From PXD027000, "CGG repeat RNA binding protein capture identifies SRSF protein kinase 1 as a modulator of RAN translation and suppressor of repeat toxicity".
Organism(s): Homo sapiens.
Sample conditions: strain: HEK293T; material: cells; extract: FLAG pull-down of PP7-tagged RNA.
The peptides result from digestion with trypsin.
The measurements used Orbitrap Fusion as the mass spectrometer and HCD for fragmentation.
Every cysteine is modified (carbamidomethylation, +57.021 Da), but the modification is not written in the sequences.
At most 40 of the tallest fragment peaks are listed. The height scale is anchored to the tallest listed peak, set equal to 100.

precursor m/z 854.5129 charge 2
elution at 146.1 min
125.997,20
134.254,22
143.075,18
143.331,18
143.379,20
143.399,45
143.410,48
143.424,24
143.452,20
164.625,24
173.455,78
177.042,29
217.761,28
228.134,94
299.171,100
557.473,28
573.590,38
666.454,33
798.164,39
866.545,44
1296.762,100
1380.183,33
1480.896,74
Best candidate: VQALTTDISLIFAALK[+4.0251] (prob. 0.75)
Measured neutral mass: 1707.011 Da
Fragment matches:
125.997,20 none
134.254,22 none
143.075,18 none
143.331,18 none
143.379,20 none
143.399,45 none
143.410,48 none
143.424,24 none
143.452,20 none
164.625,24 none
173.455,78 none
177.042,29 none
217.761,28 none
228.134,94 b2
299.171,100 b3
557.473,28 none
573.590,38 none
666.454,33 y6
798.164,39 none
866.545,44 none
1296.762,100 y12
1380.183,33 none
1480.896,74 y14